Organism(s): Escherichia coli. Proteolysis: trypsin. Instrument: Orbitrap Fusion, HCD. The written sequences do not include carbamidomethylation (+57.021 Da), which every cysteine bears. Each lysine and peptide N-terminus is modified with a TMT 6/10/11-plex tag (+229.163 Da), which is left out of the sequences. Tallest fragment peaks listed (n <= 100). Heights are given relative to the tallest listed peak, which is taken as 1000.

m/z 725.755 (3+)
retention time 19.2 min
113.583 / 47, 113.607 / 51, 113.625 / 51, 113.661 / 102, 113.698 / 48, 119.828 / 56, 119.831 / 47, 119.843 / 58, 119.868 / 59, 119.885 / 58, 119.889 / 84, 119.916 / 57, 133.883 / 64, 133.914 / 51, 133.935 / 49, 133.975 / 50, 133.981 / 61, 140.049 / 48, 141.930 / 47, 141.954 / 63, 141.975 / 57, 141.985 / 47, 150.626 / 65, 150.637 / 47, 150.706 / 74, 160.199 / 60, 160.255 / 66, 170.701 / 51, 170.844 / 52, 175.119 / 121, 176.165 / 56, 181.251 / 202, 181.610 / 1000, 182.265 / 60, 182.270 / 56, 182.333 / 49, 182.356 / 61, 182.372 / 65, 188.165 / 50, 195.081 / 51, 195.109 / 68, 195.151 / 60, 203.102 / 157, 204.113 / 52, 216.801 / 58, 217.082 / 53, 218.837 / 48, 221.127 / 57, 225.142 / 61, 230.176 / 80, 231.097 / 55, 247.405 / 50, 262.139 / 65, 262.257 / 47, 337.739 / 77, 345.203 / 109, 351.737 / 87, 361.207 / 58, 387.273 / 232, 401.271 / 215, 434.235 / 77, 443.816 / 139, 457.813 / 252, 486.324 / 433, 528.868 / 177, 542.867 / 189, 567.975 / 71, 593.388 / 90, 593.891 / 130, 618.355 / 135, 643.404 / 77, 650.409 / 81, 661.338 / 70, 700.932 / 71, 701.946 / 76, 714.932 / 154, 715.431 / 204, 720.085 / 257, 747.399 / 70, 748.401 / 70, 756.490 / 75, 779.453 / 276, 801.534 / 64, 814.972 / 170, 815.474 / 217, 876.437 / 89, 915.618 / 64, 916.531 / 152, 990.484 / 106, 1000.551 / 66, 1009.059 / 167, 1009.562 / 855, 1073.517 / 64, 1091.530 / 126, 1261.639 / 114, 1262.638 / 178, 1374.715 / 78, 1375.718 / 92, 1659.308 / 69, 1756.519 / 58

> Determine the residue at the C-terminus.
The residue is arginine (R).

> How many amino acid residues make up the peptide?
Number of residues: 16.

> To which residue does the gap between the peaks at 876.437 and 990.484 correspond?
Between the peaks lies a gap of 114.047, matching asparagine (N), for which the residue mass is 114.043.

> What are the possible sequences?
1) DKVIGITNEEAISTAR: almost certain

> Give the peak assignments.
y1 +R = 175.119, y4 +STA = 434.235, y6 +AI = 618.355, y7 +E = 747.399, y8 +E = 876.437, y9 +N = 990.484, y10 +T = 1091.530, y12 +GI = 1261.639, y13 +I = 1374.715, b1 +D = 345.203, b2 2+ +K = 351.737, b3 +V = 801.534, b3 2+ = 401.271, b4 2+ +I = 457.813, b5 2+ +G = 486.324, b6 2+ +I = 542.867, b7 2+ +T = 593.388, b8 2+ +N = 650.409, b9 2+ +E = 714.932, b10 2+ +E = 779.453, b11 2+ +A = 814.972, y10-H2O = 1073.517, precursor-NH3 3+ = 720.085, b7 2+ isotope = 593.891, b9 2+ isotope = 715.431, b11 2+ isotope = 815.474, y13 isotope = 1375.718

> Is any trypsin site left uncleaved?
Yes; the enzyme missed 1, after K2.

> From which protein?
Cysteine synthase A (cysK, P0ABK6), residues 245 to 260.